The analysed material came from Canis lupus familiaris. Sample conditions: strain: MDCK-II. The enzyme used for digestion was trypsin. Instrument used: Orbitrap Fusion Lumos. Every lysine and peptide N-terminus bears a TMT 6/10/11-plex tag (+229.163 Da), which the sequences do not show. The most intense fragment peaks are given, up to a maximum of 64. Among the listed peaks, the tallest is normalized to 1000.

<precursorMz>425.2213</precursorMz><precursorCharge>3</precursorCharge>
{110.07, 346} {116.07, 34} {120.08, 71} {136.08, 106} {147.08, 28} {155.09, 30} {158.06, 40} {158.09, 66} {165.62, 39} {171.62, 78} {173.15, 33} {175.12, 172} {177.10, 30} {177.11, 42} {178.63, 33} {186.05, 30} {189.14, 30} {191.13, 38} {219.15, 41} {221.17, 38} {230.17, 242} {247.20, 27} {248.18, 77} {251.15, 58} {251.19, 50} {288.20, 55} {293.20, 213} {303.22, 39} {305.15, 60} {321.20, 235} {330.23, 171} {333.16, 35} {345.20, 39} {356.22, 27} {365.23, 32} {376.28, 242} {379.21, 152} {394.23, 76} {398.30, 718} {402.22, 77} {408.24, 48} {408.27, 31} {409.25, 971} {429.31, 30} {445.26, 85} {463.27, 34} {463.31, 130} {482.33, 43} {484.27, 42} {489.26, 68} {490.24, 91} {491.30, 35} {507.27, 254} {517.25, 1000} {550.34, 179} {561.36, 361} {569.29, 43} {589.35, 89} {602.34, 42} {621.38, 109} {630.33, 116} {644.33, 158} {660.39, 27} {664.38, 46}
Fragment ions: 517.25 b3, 110.07 H immonium, 507.27 y4, 230.17 whole tag, 175.12 y1, 644.33 y5, 379.21 y3, 630.33 b4, 490.24 y4-NH3, 402.22 b2, 120.08 F immonium, 489.26 y4-H2O, 158.09 y1-NH3, 602.34 a4, 345.20 b1, 333.16 int(QGF)
Putative peptide: DGDIHQGFR
Match probability: 99%
PTMs: only the fixed ones
Calculated monoisotopic mass: 1272.6414 Da
Mass error: +0.5 ppm
Share of listed intensity explained: 37%
Bonds covered: 7 of 8
Protein match: Serpin B8 (SERPINB8, A0A8C0NEL7)
Protein positions: 130-138
Protein's organism: Canis lupus
Order taken from the database: G7-F8